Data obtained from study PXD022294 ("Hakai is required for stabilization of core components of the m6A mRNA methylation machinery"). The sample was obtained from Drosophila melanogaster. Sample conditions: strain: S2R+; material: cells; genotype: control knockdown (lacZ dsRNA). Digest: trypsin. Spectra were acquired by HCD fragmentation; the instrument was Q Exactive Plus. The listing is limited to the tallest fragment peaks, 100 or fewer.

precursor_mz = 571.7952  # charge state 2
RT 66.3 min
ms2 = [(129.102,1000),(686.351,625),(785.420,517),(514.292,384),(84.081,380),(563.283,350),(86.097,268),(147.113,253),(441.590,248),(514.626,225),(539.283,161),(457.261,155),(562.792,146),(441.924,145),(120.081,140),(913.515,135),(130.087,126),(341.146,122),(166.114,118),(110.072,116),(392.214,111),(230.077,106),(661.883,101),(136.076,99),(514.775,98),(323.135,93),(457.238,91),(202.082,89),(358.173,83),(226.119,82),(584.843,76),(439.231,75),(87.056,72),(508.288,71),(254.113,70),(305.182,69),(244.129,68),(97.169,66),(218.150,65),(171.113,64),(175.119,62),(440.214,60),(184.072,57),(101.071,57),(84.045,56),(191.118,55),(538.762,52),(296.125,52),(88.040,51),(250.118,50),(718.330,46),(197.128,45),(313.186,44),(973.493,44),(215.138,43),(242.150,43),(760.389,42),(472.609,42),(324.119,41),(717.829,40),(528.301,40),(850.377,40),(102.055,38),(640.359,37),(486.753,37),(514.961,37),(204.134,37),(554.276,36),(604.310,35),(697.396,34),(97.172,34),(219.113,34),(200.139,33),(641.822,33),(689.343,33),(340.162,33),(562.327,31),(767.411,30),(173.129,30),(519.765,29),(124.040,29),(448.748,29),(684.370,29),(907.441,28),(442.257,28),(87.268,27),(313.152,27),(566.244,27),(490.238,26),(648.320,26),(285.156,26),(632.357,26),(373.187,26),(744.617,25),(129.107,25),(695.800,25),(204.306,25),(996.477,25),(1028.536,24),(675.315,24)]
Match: NDKVFFSSAK
Confidence in the match: 99%
Modifications: none; Monoisotopic mass: 1141.5768 Da; Mass error: -0.8 ppm; Order not shown by the fragments: none
Matched peaks: 84.08 [imm K-NH3]; 87.06 [a1]; 88.04 [imm D]; 120.08 [imm F]; 129.10 [y1-H2O]; 130.09 [y1-NH3]; 147.11 [y1]; 200.14 [y2-H2O]; 202.08 [a2]; 218.15 [y2]; 230.08 [b2]; 244.13 [DK internal]; 305.18 [y3]; 340.16 [b3-H2O]; 341.15 [b3-NH3]; 358.17 [b3]; 392.21 [y4]; 439.23 [b4-H2O]; 440.21 [b4-NH3]; 448.75 [y8-NH3^2]; 457.24 [b4]; 457.26 [y8^2]; 514.78 [y9^2]; 539.28 [y5]; 562.79 [p-H2O^2]; 563.28 [p-NH3^2]; 604.31 [b5]; 686.35 [y6]; 767.41 [y7-H2O]; 785.42 [y7]; 913.52 [y8]; 996.48 [b9]; 1028.54 [y9]